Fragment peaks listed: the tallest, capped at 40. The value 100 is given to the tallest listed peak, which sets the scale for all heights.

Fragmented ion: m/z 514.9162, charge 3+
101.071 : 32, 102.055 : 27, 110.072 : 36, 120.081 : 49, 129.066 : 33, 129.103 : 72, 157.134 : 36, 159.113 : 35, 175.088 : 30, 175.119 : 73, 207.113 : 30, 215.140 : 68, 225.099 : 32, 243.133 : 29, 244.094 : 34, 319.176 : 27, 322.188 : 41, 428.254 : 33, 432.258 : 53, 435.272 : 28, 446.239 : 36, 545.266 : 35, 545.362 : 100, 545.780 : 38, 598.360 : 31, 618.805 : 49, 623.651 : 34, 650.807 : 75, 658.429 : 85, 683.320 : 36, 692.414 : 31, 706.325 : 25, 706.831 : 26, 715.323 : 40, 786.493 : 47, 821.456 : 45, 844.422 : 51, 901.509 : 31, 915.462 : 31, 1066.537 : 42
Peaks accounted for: y1 at 175.12, y2 at 322.19, y3 at 435.27, y5 at 692.41, y6 at 821.46, y8 at 1066.54, y10++ at 650.81, y11++ at 715.32, b2 at 243.13, y10-CH4SO++ at 618.81, y11-H2O++ at 706.33, a2 at 215.14, immonium E at 102.06, immonium F at 120.08, y11-H2O++ 13C at 706.83
ID: IESM(ox)NMEEKIFR 95%
Precursor error: +3.2 ppm | Bond coverage: 8 of 11 | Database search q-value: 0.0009 | Precursor neutral mass: 1541.727 Da

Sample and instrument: The sample is from Desulfofundulus sp. TPOSR. Conditions of this sample: strain: TPOSR (DSM 110707); genome: GCF_011393055.1; material: cells; treatment: lactate (20 mM) as electron donor; time: mid-exponential phase. Protease used: trypsin. Mass spectrometer Orbitrap Exploris 480, fragmentation HCD.